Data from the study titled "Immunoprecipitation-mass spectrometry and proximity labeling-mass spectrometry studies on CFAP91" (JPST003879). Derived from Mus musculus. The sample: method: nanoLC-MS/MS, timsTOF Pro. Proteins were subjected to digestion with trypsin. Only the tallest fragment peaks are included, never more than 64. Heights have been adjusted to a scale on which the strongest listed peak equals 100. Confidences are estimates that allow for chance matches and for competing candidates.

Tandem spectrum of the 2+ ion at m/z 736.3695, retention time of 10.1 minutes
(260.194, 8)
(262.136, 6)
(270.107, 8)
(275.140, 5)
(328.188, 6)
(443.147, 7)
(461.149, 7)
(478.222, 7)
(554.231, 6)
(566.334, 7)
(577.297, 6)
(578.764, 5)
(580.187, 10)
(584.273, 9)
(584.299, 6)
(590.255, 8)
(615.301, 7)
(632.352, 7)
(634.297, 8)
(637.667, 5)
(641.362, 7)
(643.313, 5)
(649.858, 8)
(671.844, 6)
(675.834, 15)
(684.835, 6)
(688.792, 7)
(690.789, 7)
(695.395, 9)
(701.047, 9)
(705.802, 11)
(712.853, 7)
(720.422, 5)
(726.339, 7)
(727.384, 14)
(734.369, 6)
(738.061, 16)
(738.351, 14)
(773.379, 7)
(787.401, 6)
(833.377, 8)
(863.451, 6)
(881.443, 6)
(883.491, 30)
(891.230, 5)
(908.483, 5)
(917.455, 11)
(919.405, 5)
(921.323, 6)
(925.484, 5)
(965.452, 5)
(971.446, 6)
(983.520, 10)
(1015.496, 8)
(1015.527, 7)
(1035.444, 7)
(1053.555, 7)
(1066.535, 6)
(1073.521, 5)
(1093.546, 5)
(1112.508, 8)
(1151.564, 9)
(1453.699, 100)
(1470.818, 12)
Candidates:
* ESEDKYVFLVDK	90%
Modifications: none
Cleavages seen: 5 of 11
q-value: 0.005
Order taken from the database: S2-D4, V7-V10, D11-K12
Matched peaks: 883.491 = y(7) | 833.377 = b(7)-H2O | 461.149 = b(4) | 262.136 = y(2) | 671.844 = y(11)(2+) | 720.422 = y(6)